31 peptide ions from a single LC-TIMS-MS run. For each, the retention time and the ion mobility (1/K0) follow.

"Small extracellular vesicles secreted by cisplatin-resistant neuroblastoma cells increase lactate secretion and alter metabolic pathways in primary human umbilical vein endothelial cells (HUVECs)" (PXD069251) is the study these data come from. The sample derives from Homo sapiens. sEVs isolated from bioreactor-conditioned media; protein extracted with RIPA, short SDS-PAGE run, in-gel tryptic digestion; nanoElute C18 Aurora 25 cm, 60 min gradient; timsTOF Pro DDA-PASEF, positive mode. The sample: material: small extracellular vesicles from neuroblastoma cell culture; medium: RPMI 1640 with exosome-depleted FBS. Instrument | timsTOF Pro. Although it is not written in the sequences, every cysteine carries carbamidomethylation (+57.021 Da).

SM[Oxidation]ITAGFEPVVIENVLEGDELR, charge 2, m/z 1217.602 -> 1/K0 1.259, RT 57.0 min
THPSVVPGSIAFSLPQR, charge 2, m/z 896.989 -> 1/K0 1.109, RT 35.4 min
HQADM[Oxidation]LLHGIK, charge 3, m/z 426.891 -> 1/K0 0.758, RT 15.1 min
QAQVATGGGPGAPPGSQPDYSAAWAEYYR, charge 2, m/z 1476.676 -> 1/K0 1.345, RT 37.2 min
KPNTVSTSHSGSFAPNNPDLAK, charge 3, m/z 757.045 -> 1/K0 0.905, RT 15.2 min
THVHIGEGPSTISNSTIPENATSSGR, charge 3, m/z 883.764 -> 1/K0 0.974, RT 21.3 min
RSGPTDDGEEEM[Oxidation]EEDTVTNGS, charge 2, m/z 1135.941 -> 1/K0 1.140, RT 16.0 min
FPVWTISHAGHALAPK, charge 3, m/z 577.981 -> 1/K0 0.894, RT 29.5 min
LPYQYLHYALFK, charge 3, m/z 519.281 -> 1/K0 0.833, RT 40.5 min
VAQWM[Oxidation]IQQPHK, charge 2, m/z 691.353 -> 1/K0 0.974, RT 17.4 min
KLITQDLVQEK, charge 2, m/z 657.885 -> 1/K0 0.973, RT 21.6 min
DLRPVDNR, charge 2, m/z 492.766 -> 1/K0 0.818, RT 10.4 min
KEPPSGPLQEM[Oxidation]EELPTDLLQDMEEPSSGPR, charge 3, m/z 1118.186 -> 1/K0 1.058, RT 46.3 min
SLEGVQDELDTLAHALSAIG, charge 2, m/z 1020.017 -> 1/K0 1.213, RT 52.5 min
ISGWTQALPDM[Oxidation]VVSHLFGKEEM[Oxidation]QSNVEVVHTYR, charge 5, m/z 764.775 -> 1/K0 0.978, RT 44.8 min
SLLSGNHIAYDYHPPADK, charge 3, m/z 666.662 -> 1/K0 0.927, RT 24.9 min
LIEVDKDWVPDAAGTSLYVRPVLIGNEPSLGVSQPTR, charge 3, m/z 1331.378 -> 1/K0 1.199, RT 48.7 min
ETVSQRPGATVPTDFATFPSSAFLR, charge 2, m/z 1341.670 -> 1/K0 1.337, RT 44.5 min
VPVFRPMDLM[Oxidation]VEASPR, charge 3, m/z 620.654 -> 1/K0 0.900, RT 35.9 min
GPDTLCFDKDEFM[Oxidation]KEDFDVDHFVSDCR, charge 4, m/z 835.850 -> 1/K0 0.982, RT 39.5 min
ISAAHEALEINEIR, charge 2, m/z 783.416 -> 1/K0 1.058, RT 26.1 min
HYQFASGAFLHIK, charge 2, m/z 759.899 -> 1/K0 1.091, RT 28.7 min
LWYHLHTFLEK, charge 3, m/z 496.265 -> 1/K0 0.795, RT 32.4 min
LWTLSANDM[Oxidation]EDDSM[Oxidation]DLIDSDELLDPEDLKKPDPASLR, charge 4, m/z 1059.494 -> 1/K0 1.114, RT 48.5 min
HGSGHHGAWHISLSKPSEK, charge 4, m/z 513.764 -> 1/K0 0.828, RT 10.8 min
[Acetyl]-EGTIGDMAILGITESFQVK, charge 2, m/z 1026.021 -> 1/K0 1.198, RT 54.3 min
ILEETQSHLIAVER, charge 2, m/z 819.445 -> 1/K0 1.098, RT 25.7 min
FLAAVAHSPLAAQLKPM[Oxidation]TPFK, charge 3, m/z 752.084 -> 1/K0 1.016, RT 36.0 min
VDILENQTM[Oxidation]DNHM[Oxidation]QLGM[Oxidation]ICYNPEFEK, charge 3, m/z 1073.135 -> 1/K0 1.041, RT 36.0 min
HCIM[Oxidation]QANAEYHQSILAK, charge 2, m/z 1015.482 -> 1/K0 1.146, RT 15.7 min
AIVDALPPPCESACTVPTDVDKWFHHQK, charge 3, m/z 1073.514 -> 1/K0 1.053, RT 40.1 min